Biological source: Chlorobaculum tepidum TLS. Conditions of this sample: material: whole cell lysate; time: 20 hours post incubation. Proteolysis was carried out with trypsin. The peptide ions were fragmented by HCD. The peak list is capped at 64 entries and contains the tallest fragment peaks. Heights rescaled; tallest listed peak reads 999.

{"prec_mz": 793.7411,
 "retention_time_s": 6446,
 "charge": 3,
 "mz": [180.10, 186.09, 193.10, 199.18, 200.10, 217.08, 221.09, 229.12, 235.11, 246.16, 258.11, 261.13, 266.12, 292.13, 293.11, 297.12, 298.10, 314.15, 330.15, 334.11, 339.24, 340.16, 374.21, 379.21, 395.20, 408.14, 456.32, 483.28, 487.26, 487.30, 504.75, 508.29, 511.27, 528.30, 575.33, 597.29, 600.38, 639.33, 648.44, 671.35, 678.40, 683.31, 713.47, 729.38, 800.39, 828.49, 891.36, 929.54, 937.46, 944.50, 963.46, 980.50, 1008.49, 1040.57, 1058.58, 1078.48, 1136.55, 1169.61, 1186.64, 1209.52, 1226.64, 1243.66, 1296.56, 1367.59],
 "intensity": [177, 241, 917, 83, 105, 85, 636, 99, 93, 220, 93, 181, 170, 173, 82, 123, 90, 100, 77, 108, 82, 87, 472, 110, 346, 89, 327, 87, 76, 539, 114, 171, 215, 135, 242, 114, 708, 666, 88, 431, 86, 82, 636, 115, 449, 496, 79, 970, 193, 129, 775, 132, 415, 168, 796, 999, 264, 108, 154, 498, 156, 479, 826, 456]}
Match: IM(+15.99)IHQPSGGAQGQETDILIQAR - 99%
Chemical formula: C100H167N31O34S; Theoretical neutral mass: 2378.2012 Da; Matched intensity: 52%; Bonds covered: 15 of 21; Neutral mass: 2378.201 Da; Order taken from the database: I1-M2, P6-G9, I19-Q20, A21-R22
Annotated peaks: 929.54 is y8; 1058.58 is y9; 600.38 is y5; 639.33 is b5; 713.47 is y6; 487.30 is y4; 828.49 is y7; 1243.66 is y11; 374.21 is b3; 1008.49 is b10; 1136.55 is b11; 575.33 is b5-64; 186.09 is internal-QG; 246.16 is y2; 511.27 is b4; 937.46 is b9; 261.13 is b2; 266.12 is internal-HQ; 1040.57 is y9-18; 1226.64 is y11-17; 1186.64 is y10; 980.50 is a10; 944.50 is b10-64; 504.75 is b10^2+; 597.29 is b12^2+; 379.21 is internal-IHQ; 1169.61 is y10-17; 200.10 is internal-AQ; 314.15 is internal-QGQ; 229.12 is internal-DI; 258.11 is internal-QE; 483.28 is a4; 217.08 is internal-TD
Probable second peptide in the scan: GYASMDYEYIGYR, charge 2, m/z 794.34; its peaks: 221.09 is b2; 292.13 is b3; 395.20 is y3; 508.29 is y4; 671.35 is y5; 800.39 is y6; 963.46 is y7; 1078.48 is y8; 1209.52 is y9; 1296.56 is y10; 1367.59 is y11